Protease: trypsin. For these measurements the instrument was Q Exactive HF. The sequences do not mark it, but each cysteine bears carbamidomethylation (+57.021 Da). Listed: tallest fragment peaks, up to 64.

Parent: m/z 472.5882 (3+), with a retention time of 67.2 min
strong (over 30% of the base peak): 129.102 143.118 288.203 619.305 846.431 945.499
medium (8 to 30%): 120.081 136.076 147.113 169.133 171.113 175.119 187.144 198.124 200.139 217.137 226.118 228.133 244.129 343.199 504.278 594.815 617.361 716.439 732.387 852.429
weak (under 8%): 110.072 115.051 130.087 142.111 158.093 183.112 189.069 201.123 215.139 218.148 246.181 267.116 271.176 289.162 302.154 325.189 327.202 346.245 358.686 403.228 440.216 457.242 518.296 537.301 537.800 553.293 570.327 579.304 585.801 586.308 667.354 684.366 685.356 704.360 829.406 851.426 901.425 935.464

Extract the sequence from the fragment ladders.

The uncharged mass of the precursor at m/z 472.5882 (3+) is 1414.743 Da.

Here is the y series, read from the C-terminus and starting from water plus a proton (19.018):
y1 175.119: +156.101 = R
y2 288.203: +113.084 = L/I
y3 403.228: +115.025 = D
y4 504.278: +101.050 = T
y5 619.305: +115.027 = D
y6 732.387: +113.082 = L/I
y7 846.431: +114.044 = N
y8 945.499: +99.068 = V
Gap from the last y ion to MH+: 470.25 = an open gap

Reading from the N-terminal end, the b series starts at a proton (1.007):
b? 115.051: +114.044 = a gap consistent with N, or G + G
b? 228.133: +113.082 = L/I
b? 570.327: +342.194 = a gap (could be R + W, in either order)
b? 684.366: +114.039 = N

Across the two ladders, b 228.133 to the complement of y 945.499: 243.13 = a gap (could be D + K, or R + S, in either order)

The steps fix <114.044>L<243.13>VNLDTDLR, where a mass stands for residues that they leave open. Any L could be I.

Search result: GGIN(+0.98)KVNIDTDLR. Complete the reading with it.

114.044: GG, 114.043 by calculation
243.13: N(+0.98)K, 243.122 by calculation
The peptide's calculated mass is 1414.742 Da.

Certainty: 0.98
Ions assigned: 175.12 = y1 | 288.20 = y2 | 403.23 = y3 | 504.28 = y4 | 619.31 = y5 | 732.39 = y6 | 846.43 = y7 | 945.50 = y8 | 537.30 = y9^2 | 594.82 = y10^2 | 115.05 = b2 | 228.13 = b3 | 570.33 = b6 | 684.37 = b7 | 158.09 = y1-NH3 | 271.18 = y2-NH3 | 244.13 = y4-NH3^2 | 829.41 = y7-NH3 | 585.80 = y10-H2O^2 | 586.31 = y10-NH3^2 | 553.29 = b6-NH3 | 200.14 = a3 | 143.12 = int. GI-CO | 171.11 = int. GI | 327.20 = int. VNI | 343.20 = int. N(+0.98)KV | 457.24 = int. N(+0.98)KVN | 537.80 = y9^2 13C